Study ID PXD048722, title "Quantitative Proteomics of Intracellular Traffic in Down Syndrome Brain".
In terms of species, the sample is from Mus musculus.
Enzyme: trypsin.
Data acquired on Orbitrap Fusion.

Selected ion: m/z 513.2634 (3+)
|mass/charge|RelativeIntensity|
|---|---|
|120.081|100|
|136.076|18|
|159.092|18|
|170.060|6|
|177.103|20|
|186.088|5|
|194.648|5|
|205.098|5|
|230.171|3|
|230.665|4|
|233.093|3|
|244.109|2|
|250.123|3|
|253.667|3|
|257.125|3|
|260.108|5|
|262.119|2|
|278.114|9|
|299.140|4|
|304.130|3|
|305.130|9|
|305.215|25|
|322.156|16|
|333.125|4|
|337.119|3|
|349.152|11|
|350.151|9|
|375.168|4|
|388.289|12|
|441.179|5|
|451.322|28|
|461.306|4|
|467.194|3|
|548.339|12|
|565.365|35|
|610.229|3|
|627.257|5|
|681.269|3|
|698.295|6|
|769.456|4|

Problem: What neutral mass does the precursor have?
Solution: (m/z − 1.00728) × 3 = 1536.768 Da.

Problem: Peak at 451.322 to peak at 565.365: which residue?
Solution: The residue matching the gap of 114.043 is asparagine (N), residue mass 114.043.

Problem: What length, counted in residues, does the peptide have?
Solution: The peptide has 10 residues.

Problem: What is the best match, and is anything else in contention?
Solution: WYYNAAGFNK[+304.2071]
Confidence: 99%

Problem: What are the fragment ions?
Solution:
y1	451.322
y2	565.365
y4	769.456
b2	350.151
b4	627.257
b5	698.295
y2-NH3	548.339
b4-NH3	610.229
b5-NH3	681.269
a2	322.156
int GF-CO	177.103
int NA	186.088
int GF	205.098
int NAA	257.125
int FN	262.119
int YN	278.114
int YNA	349.152
int YYN	441.179
immonium F	120.081
immonium Y	136.076
immonium W	159.092
cleaved tag	305.215

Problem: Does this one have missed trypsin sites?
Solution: None.